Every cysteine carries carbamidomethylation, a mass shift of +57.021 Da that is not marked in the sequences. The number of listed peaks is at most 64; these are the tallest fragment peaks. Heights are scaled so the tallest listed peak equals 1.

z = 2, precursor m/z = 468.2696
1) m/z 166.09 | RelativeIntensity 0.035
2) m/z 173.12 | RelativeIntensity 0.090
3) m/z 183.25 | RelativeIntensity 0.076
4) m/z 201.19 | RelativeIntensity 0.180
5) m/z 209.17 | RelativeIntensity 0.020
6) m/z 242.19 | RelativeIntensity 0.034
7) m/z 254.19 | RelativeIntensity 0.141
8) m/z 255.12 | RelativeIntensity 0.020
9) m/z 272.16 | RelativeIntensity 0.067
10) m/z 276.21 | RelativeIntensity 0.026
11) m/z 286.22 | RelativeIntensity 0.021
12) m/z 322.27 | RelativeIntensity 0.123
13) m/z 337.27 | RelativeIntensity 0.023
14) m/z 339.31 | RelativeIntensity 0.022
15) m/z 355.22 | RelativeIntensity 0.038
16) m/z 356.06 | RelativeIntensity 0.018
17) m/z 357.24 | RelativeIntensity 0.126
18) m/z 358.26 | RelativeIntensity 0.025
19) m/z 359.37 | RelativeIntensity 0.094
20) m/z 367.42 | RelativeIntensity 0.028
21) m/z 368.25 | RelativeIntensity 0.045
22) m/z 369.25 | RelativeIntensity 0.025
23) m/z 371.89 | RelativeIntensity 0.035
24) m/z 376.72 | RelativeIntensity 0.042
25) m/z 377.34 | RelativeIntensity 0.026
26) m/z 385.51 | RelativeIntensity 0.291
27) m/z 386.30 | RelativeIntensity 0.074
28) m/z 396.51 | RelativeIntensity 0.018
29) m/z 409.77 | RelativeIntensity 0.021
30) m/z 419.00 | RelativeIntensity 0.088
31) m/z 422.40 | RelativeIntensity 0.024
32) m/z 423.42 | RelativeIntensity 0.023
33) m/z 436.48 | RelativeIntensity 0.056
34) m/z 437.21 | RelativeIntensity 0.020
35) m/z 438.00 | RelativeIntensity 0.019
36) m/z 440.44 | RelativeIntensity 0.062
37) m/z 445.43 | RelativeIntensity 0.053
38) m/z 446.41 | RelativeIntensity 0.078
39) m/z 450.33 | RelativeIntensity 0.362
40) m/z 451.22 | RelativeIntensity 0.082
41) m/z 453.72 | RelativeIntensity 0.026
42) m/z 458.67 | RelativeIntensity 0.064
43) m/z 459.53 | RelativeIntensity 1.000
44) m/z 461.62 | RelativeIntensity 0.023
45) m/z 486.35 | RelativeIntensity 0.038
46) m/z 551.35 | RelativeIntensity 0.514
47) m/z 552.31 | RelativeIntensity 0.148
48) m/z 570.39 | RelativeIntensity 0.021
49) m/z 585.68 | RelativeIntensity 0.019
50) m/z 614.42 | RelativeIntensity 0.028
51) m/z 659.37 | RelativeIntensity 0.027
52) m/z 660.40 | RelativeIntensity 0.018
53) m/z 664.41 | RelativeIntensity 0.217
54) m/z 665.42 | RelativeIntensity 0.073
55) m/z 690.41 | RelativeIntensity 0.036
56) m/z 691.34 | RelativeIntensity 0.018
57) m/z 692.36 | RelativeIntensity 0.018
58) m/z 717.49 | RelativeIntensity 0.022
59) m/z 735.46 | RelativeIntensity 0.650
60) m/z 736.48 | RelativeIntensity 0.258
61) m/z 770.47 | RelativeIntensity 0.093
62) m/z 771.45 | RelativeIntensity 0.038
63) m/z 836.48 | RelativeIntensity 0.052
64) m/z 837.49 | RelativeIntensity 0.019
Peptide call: VTALTQRF
Match probability: 99%
Formula: C42H70N12O12
Precursor error: +1.1 ppm
Cleavages seen: 7 of 7
Neutral mass: 934.525 Da
Stretches of unproven order: none
Interpreted peaks:
- 166.09: y1
- 173.12: a2
- 183.25: b2-18
- 201.19: b2
- 254.19: b3-18
- 272.16: b3
- 276.21: y4(2+)
- 322.27: y2
- 359.37: y6-18(2+)
- 419.00: y7(2+)
- 450.33: y3
- 451.22: y3 13C
- 459.53: prec-18(2+)
- 486.35: b5
- 551.35: y4
- 552.31: y4 13C
- 614.42: b6
- 664.41: y5
- 665.42: y5 13C
- 717.49: y6-18
- 735.46: y6
- 736.48: y6 13C
- 770.47: b7
- 771.45: b7 13C
- 836.48: y7
- 837.49: y7 13C

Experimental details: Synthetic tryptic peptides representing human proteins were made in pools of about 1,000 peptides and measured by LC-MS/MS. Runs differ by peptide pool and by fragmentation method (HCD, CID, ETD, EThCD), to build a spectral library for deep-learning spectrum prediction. Sample details: run type: standard; material: synthetic tryptic peptide pool. The fragmentation method was CID, and the measurements were made on Orbitrap Fusion ETD. Fragment masses are of low resolution, good to about 0.5 m/z. Origin: chemical peptide synthesis.